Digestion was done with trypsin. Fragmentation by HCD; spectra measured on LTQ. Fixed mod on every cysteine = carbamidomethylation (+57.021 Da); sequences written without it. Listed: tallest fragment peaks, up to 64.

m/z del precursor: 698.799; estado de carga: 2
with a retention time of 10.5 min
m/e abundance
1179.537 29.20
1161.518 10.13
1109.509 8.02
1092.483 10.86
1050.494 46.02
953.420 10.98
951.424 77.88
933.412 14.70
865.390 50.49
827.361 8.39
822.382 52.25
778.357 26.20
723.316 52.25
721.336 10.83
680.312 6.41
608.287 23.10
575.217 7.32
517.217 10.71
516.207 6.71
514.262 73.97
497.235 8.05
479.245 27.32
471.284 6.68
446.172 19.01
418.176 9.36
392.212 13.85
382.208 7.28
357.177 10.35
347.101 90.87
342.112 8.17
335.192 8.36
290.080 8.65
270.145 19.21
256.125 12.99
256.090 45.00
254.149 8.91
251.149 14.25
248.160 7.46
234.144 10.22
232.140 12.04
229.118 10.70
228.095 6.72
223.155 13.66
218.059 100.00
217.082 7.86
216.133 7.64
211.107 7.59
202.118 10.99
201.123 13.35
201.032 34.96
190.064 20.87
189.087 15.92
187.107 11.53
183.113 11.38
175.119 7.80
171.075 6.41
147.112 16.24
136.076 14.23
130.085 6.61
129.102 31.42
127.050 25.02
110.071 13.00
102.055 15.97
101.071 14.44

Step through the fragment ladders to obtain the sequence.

The 2+ precursor at m/z 698.799 corresponds to a neutral mass of 1395.583 Da.

y series (read from the C-terminus; start 19.018, water plus a proton):
y1 147.112: +128.094 = K
y2 248.160: +101.048 = T
y3 335.192: +87.032 = S
y4 392.212: +57.020 = G
y5 479.245: +87.033 = S
y6 608.287: +129.042 = E
y7 723.316: +115.029 = D
y8 822.382: +99.066 = V
y9 951.424: +129.042 = E
y10 1050.494: +99.070 = V
y11 1179.537: +129.043 = E
Going from the last y ion to the whole peptide (MH+): 217.05 = a mass that would fit C(+57.02) + G

b series, N-terminal end first, starting from the mass of a proton (1.007):
b2 218.059: +217.052 = a mass that would fit C(+57.02) + G
b3 347.101: +129.042 = E
b4 446.172: +99.071 = V
b5 575.217: +129.045 = E

Together the steps give [217.052]EVEVDESGSTK, with each open stretch written as its mass.

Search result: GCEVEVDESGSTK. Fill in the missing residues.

Gap 217.052 -> GC[Carbamidomethyl] (217.052)
Its calculated mass is 1395.582 Da, and the precursor gives 1395.583.

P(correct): 0.99
Matched peaks:
b2	218.059
b3	347.101
y9	951.424
y7	723.316
y8	822.382
y10	1050.494
y1-18	129.102
y11	1179.537
y5	479.245
y6	608.287
a2	190.064
b4	446.172
y1	147.112
Imm-E	102.055
internal ST	189.087
y9-18	933.412
y4	392.212
internal EV-28	201.123
internal EV	229.118
y11-18	1161.518
a4	418.176
internal CE	290.080
y3	335.192
internal ES	217.082
internal EV-18	211.107
y2	248.160
b5	575.217
y1-17	130.085
internal ST-18	171.075